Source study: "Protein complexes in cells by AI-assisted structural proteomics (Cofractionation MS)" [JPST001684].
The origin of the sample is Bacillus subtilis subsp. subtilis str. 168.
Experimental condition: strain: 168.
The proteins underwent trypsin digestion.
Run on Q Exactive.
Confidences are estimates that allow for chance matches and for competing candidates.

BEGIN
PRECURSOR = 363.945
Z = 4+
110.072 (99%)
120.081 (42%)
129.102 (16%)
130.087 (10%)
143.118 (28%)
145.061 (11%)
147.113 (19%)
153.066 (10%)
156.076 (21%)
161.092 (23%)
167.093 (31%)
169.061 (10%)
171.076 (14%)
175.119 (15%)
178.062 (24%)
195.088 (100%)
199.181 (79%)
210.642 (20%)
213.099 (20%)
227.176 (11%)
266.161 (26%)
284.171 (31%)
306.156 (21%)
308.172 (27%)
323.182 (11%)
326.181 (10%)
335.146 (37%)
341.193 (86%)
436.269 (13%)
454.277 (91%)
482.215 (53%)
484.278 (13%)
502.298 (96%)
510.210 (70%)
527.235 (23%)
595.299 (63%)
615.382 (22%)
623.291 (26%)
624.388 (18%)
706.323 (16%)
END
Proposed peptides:
1. EGGHFITSGIIGHK | strong
Chemical formula: C65H101N19O19 | Bond coverage: 5 of 13 | Observed mass: 1451.751 Da
Matched peaks: 147.113 [y1+], 284.171 [y2+], 341.193 [y3+], 454.277 [y4+], 624.388 [y6+], 129.102 [y1-H2O+], 130.087 [y1-NH3+], 266.161 [y2-H2O+], 323.182 [y3-H2O+], 436.269 [y4-H2O+], 169.061 [b2-H2O+], 510.210 [b5-H2O+], 623.291 [b6-H2O+], 308.172 [int IGH], 110.072 [imm(H)], 120.081 [imm(F)]